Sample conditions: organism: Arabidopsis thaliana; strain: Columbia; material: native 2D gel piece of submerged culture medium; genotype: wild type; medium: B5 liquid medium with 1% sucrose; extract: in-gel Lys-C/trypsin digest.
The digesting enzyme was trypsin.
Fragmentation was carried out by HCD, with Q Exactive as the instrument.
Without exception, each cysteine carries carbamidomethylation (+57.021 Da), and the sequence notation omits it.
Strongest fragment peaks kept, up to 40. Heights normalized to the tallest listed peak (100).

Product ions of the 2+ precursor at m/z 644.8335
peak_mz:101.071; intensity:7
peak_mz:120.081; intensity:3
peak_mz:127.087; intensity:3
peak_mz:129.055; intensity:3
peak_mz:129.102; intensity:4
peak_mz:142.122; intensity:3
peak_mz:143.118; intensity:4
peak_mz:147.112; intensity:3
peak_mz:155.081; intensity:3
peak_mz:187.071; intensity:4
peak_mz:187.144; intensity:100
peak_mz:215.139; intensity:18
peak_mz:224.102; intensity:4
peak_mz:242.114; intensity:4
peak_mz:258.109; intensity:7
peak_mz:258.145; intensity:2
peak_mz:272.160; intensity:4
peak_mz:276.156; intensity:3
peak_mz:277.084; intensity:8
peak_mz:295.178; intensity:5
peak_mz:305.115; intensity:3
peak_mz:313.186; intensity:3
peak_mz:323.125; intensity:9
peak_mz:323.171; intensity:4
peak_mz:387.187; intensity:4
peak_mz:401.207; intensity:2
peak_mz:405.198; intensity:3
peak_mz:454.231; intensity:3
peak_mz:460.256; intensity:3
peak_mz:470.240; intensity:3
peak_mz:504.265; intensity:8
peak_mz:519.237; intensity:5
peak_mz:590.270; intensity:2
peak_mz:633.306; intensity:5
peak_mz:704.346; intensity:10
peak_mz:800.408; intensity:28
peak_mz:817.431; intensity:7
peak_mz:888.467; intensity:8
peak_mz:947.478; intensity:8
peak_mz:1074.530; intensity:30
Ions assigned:
y1 +K 147.112
y2 +E 276.156
y3 +E 405.198
y4 +V 504.265
y5 +E 633.306
y6 +A 704.346
y7 +L 817.431
y8 +A 888.467
y10 +GE 1074.530
b2 +TI 215.139
b3 +G 272.160
b4 +E 401.207
y1-H2O 129.102
y2-H2O 258.145
y3-H2O 387.187
y7-NH3 800.408
b5-H2O 454.231
a2 187.144
int(GE) 187.071
int(GEA) 258.109
Top hit: TIGEALAEVEEK
Assignment confidence: 99%
Runners-up: none in contention
Mass error: -2.6 ppm
Matched intensity: 74%
Bond coverage: 10 of 11
Stretches of unproven order: T1-I2